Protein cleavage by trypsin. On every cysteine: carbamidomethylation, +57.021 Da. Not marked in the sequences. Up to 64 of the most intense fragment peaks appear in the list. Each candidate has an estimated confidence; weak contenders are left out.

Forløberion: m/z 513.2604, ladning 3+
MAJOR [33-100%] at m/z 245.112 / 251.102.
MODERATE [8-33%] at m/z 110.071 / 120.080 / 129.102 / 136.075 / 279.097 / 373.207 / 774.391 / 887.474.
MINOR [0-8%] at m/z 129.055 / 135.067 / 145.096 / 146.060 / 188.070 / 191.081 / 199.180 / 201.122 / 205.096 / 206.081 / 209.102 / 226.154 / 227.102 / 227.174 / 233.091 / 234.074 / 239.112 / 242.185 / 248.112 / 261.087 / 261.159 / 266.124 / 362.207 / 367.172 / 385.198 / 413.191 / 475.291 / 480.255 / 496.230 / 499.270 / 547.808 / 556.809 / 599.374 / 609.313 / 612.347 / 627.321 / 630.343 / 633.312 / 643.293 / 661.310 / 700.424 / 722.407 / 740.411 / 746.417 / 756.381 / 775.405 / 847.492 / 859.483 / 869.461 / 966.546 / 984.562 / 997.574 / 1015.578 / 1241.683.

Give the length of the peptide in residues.
Peptide length = 13 residues.

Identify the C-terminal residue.
Glutamate, symbol E.

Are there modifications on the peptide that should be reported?
No.

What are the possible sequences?
  DYFGAHTFLIKPE	0.99

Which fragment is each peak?
110.07: imm H
120.08: imm F
136.08: imm Y
199.18: LI-CO internal
205.10: FG internal
209.10: AH internal
226.15: KP internal
227.10: y2-H2O
227.17: LI internal
239.11: HT internal
242.19: IK internal
245.11: y2
251.10: a2
261.09: b2-H2O
261.16: FL internal
266.12: GAH internal
279.10: b2
362.21: TFL internal
367.17: GAHT internal
373.21: y3
413.19: FGAH internal
475.29: TFLI internal
547.81: y10-H2O²⁺
556.81: y10²⁺
599.37: y5
630.34: y11²⁺
847.49: y7
966.55: y8-H2O
984.56: y8

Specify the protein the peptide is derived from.
6-phosphogluconate dehydrogenase, decarboxylating (SMACR_02832, A0A8S9A005), residues 450 to 462.

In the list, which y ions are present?
y2, y3, y5, y7, y8, y10 and y11.

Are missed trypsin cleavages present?
None present.